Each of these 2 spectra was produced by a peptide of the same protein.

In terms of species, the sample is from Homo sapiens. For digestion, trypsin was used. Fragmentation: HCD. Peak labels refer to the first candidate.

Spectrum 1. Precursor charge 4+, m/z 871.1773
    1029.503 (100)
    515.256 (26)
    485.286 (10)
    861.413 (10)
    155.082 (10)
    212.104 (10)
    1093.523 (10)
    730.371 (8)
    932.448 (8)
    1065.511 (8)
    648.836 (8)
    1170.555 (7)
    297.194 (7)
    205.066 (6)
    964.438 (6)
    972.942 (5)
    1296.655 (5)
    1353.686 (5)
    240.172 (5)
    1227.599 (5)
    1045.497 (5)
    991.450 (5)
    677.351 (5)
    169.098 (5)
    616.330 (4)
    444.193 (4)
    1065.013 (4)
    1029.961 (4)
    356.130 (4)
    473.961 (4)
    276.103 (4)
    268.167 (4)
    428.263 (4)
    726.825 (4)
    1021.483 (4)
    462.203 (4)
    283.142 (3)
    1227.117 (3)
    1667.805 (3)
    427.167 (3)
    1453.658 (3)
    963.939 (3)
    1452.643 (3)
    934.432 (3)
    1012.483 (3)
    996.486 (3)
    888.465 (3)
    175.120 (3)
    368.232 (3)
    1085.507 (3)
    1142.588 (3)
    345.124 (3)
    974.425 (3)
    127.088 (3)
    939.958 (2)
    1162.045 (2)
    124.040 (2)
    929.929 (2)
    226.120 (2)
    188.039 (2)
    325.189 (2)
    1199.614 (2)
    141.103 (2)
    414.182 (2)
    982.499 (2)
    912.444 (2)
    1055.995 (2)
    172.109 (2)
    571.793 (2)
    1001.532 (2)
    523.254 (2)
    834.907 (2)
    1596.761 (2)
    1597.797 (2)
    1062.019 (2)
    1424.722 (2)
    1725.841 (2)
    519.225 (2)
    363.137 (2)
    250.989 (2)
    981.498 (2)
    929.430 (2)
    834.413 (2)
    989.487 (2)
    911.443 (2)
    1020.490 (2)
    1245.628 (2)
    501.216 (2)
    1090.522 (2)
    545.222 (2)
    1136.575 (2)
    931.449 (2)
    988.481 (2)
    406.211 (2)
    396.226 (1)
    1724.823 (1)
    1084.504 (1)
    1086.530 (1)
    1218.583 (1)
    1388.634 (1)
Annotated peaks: y1 +R at 175.120 | y4 +PGV at 428.263 | y5 +G at 485.286 | y6 +M at 616.330 | y7 +N at 730.371 | y8 +M at 861.413 | y9 +A at 932.448 | y10 +P at 1029.503 | y10^2 at 515.256 | y11 +L at 1142.588 | y11^2 at 571.793 | y12 +G at 1199.614 | y13 +P at 1296.655 | y13^2 at 648.836 | y14 +G at 1353.686 | y14^2 at 677.351 | y15 +A at 1424.722 | y30^3 at 988.481 | b2 +GM[Oxidation] at 205.066 | b3 +A at 276.103 | b4 +S at 363.137 | b5 +V at 462.203 | b6 +G at 519.225 | b15 at 1452.643 | b15^2 at 726.825 | b19^2 at 929.430 | b20^2 +S at 972.942 | b22^2 +LA at 1065.013 | b23^2 +G at 1093.523 | b25^2 +PG at 1170.555 | y10-17 at 1012.483 | b3-64 at 212.104 | b4-18 at 345.124 | b5-18 at 444.193 | b6-18 at 501.216 | b20-18^2 at 963.939 | b20-17^2 at 964.438 | b21-18^2 at 1020.490 | b22-18^2 at 1055.995 | b23-18^2 at 1084.504 | b25-17^2 at 1162.045 | b26-17^2 at 1218.583 | GP-28 internal at 127.088 | PA-28 internal at 141.103 | GP internal at 155.082 | PA internal at 169.098 | PQ internal at 226.120 | PGL internal at 268.167 | GPQ internal at 283.142 | GPGL internal at 325.189 | PPPN internal at 406.211 | PAMN internal at 414.182 | PAMNM internal at 545.222 | b19^2 13C at 929.929 | b22^2 13C at 1065.511 | b15 13C at 1453.658
Candidate: GM[Oxidation]ASVGPQSYGGGMRPPPNSLAGPGLPAMNMGPGVR
Chance of being right: 0.99

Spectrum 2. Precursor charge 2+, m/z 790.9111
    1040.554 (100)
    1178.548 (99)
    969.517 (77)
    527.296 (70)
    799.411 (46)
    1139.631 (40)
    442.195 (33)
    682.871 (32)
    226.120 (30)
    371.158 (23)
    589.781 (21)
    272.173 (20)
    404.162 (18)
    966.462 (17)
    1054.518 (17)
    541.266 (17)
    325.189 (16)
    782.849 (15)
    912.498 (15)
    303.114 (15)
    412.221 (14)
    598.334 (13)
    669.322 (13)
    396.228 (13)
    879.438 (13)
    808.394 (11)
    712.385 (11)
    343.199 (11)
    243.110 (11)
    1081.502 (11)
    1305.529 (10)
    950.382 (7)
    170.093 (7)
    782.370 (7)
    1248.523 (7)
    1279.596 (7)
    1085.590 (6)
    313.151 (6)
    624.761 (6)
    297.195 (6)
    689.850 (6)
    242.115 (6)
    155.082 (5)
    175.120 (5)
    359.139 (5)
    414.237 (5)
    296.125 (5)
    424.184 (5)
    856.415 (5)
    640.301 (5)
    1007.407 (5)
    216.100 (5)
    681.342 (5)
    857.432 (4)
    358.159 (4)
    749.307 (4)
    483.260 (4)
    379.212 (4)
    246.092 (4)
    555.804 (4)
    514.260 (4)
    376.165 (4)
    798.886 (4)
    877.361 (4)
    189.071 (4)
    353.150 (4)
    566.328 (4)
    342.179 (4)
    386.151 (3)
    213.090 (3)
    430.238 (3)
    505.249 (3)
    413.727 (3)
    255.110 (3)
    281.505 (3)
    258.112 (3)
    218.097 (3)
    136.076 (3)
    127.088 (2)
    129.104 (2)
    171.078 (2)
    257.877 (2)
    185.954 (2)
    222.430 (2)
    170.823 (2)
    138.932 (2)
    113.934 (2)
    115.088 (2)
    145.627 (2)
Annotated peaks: y1 +R at 175.120 | y2 +P at 272.173 | y5 +PGT at 527.296 | y6 +A at 598.334 | y8 +SN at 799.411 | y9 +L at 912.498 | y10 +G at 969.517 | y11 +A at 1040.554 | y12 +V at 1139.631 | y15^2 +PGA at 682.871 | b4 at 371.158 | b5 +A at 442.195 | b6 +V at 541.266 | b8 +AG at 669.322 | b12 at 1054.518 | b3-18 at 296.125 | b4-18 at 353.150 | b5-18 at 424.184 | b11-17 at 966.462 | PG-28 internal at 127.088 | PG internal at 155.082 | PGA internal at 226.120 | SPG internal at 242.115 | SPGA internal at 313.151 | PGAV internal at 325.189 | PGAVA internal at 396.228
Candidate: [Acetyl]-SSPGAVAGLSNAPGTPR
Chance of being right: 0.99

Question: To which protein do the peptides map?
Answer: Single-stranded DNA-binding protein 4 (SSBP4, Q9BWG4).

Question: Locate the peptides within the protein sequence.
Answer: GMASVGPQSYGGGMRPPPNSLAGPGLPAMNMGPGVR (205-240), SSPGAVAGLSNAPGTPR (341-357).

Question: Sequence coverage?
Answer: covered=53; length=385 residues; coverage=14%